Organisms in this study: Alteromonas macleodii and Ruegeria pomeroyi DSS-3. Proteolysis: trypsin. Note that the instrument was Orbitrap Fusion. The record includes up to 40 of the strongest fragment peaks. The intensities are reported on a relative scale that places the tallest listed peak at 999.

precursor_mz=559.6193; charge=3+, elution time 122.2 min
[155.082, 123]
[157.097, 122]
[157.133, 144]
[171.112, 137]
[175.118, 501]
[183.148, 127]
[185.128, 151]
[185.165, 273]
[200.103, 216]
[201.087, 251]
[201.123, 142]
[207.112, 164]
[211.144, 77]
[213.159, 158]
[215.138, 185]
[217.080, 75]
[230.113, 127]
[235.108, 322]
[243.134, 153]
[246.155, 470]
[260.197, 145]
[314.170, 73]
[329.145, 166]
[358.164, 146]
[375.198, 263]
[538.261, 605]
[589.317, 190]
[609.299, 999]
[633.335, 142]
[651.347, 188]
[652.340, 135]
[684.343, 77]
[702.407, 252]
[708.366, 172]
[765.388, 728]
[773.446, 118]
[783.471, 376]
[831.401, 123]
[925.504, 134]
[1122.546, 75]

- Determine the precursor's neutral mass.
  Multiplying (m/z − 1.00728) by 3 gives a neutral mass of 1675.836 Da.

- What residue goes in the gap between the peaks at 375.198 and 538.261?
  The gap amounts to 163.063; the matching residue is tyrosine (Y) at residue mass 163.063.

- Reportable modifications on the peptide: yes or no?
  No modifications to list.

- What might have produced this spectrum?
  GAAEILDELGVAYEAR, secure, 99%

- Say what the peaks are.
  157.097  internal GV
171.112  internal LG
175.118  y1
200.103  b3
201.087  internal AE
207.112  internal AY-CO
215.138  internal EI-CO
235.108  internal AY
243.134  internal EI
246.155  y2
314.170  internal AEI
329.145  b4
375.198  y3
538.261  y4
609.299  y5
708.366  y6
765.388  y7
1122.546  y10